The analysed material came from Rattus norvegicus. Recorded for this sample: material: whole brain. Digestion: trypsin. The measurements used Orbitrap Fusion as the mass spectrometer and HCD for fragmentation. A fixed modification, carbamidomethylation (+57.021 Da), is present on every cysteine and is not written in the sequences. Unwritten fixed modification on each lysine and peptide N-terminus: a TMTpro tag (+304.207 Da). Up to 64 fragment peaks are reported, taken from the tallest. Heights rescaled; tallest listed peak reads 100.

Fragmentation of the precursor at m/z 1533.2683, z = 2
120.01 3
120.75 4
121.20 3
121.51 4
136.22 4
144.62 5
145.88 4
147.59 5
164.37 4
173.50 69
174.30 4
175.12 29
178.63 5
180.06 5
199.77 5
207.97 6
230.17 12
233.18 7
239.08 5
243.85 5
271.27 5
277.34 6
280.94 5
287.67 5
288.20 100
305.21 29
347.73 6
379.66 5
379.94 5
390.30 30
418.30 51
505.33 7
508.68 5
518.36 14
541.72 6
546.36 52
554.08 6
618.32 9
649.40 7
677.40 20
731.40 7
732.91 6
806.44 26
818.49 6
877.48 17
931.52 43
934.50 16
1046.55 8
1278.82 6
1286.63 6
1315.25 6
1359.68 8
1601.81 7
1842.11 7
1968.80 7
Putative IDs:
1. LQMEAGLCEEQLNQADSLLQSDIR (prob. 99%)
Modifications: only the fixed ones
Bond coverage: 13 of 23
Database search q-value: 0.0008
Protein match: Plectin (Plec, A0A0G2K5T2)
Position in protein: 606-629
Observed mass: 3064.522 Da
Residues whose order the peaks leave open: L7-L12, N13-A15, S17-L18, Q20-D22
Peak assignments:
| m/z | ion |
|---|---|
| 175.12 | y(1) |
| 288.20 | y(2) |
| 305.21 | intact tag |
| 390.30 | a(1) |
| 418.30 | b(1) |
| 518.36 | a(2) |
| 546.36 | b(2) |
| 618.32 | y(5) |
| 649.40 | a(3) |
| 677.40 | b(3) |
| 731.40 | y(6) |
| 806.44 | b(4) |
| 877.48 | b(5) |
| 931.52 | y(8) |
| 934.50 | b(6) |
| 1046.55 | y(9) |
| 1359.68 | y(12) |